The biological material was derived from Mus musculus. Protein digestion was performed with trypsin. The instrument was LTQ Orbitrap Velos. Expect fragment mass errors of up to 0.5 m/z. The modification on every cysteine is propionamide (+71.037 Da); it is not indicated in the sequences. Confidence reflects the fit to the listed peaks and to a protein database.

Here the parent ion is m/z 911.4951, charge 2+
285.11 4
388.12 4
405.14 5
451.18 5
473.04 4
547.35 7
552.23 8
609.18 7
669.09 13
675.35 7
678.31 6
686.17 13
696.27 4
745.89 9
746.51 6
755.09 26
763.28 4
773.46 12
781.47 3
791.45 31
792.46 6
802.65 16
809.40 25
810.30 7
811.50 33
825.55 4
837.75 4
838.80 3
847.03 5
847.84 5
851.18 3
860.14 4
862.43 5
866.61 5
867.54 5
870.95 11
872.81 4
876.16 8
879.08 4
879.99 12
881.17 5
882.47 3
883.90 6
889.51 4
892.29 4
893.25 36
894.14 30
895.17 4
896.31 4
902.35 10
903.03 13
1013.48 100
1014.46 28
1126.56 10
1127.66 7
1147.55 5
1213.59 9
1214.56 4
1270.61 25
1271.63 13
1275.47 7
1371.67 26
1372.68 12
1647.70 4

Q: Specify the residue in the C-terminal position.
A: Arginine (R).

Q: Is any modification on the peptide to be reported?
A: Negative.

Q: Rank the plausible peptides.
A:
#1 AELHTGSLPQIQSTALR (0.99)

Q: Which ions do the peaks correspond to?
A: b8++ 405.14, b4 451.18, y5 547.35, b5 552.23, b6 609.18, y6 675.35, b7-H2O 678.31, y13++ 686.17, b7 696.27, y14-H2O++ 745.89, y14++ 755.09, b8-H2O 791.45, b8-H2O iso1 792.46, y15-H2O++ 802.65, b8 809.40, b8 iso1 810.30, y15++ 811.50, y16++ 876.16, precursor-H2O++ 902.35, y9 1013.48, y9 iso1 1014.46, y10 1126.56, y10 iso1 1127.66, b11 1147.55, y11 1213.59, y11 iso1 1214.56, y12 1270.61, y12 iso1 1271.63, b12 1275.47, y13 1371.67, y13 iso1 1372.68, b16 1647.70

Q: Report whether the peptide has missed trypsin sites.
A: Missed cleavages: none.